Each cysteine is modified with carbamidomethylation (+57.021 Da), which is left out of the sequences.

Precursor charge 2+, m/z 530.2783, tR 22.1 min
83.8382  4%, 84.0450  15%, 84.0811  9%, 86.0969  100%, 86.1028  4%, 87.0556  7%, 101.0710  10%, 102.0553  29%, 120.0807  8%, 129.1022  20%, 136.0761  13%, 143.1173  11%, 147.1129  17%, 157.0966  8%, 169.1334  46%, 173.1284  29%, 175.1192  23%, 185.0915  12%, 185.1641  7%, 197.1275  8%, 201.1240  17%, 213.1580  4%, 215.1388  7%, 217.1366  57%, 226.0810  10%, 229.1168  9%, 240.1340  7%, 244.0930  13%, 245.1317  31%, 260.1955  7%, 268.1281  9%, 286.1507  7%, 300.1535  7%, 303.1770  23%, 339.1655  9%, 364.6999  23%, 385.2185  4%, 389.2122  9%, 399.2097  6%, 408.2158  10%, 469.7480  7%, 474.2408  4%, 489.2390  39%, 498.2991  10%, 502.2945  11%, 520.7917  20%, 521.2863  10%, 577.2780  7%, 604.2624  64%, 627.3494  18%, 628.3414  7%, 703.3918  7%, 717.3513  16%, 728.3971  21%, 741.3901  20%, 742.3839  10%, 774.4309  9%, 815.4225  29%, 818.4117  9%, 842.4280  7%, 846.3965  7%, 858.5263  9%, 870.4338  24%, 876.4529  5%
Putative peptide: LMSPEINQK
ID confidence: high, 98%
Close rivals: none close
Modifications: none
Molecular formula: C45H78N12O15S
Calculated mass: 1058.5430 Da
Error: -0.9 ppm
Matched intensity: 40%
Cleavages seen: 5 of 8
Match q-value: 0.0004
Protein: Moesin/ezrin/radixin homolog 1 (PSYICH_LOCUS12471, A0A9P0D1A4)
Protein positions: 309-317
Taxon: Psylliodes chrysocephalus
Precursor neutral mass: 1058.542 Da
Order taken from the database: L1-M2, P4-E5, N7-Q8
Identified fragments:
| m/z | ion |
|---|---|
| 84.0450 | imm(E-H2O) |
| 84.0811 | imm(K-NH3) |
| 86.0969 | imm(L/I) |
| 87.0556 | imm(N) |
| 101.0710 | imm(Q) |
| 102.0553 | imm(E) |
| 129.1022 | y1-H2O |
| 147.1129 | y1 |
| 217.1366 | a2 |
| 245.1317 | b2 |
| 364.6999 | y6++ |
| 389.2122 | y3 |
| 399.2097 | y7-H2O++ |
| 408.2158 | y7++ |
| 502.2945 | y4 |
| 728.3971 | y6 |
| 815.4225 | y7 |

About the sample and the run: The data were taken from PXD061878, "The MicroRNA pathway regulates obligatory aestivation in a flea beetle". The sample comes from Psylliodes chrysocephalus. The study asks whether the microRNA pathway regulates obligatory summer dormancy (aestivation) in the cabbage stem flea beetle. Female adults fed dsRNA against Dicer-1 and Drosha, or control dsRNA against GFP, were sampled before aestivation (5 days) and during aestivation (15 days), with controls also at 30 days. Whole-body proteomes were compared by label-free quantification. Sample details: material: whole body, adult females (pool of 4). The proteins had been digested by trypsin. Recorded with HCD fragmentation (instrument: Q Exactive).